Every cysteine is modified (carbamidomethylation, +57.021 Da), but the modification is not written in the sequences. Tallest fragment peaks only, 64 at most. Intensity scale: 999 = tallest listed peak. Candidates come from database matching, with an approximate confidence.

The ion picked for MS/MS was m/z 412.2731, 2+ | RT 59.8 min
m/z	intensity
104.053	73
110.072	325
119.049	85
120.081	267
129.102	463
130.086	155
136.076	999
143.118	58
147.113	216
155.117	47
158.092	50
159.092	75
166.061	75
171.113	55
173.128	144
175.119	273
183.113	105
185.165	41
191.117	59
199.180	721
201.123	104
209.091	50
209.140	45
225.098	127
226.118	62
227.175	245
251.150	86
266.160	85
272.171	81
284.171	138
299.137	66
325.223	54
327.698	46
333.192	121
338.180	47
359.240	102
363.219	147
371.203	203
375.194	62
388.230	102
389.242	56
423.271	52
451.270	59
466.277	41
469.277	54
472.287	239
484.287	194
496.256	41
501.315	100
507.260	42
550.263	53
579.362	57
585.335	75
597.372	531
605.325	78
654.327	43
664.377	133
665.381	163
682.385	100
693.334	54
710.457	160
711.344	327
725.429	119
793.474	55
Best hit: LLLLSHK
ID confidence: confident, 99%
Alternatives: nothing close
Chemical formula: C39H70N10O9; Calculated monoisotopic mass: 822.5327 Da; Mass error: -1.3 ppm; Share of listed intensity explained: 39%; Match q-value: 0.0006; From protein: TLC domain-containing protein 2 (Tlcd2, Q8VC26); Location: 149-155
What each peak is: 110.072: imm. H | 129.102: y1-H2O+ | 130.086: y1-NH3+ | 147.113: y1+ | 199.180: a2+ | 227.175: b2+ | 266.160: y2-H2O+ | 284.171: y2+ | 338.180: int(LSH) | 371.203: y3+ | 466.277: y4-H2O+ | 484.287: y4+ | 579.362: y5-H2O+ | 597.372: y5+ | 710.457: y6+

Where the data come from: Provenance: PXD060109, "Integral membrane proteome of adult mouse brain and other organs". Sample source (organism): Mus musculus. Sample details: genotype: wild type; material: intestine; extract: integral membrane fraction (carbonate-extracted); time: adult. Cleavage enzyme: trypsin.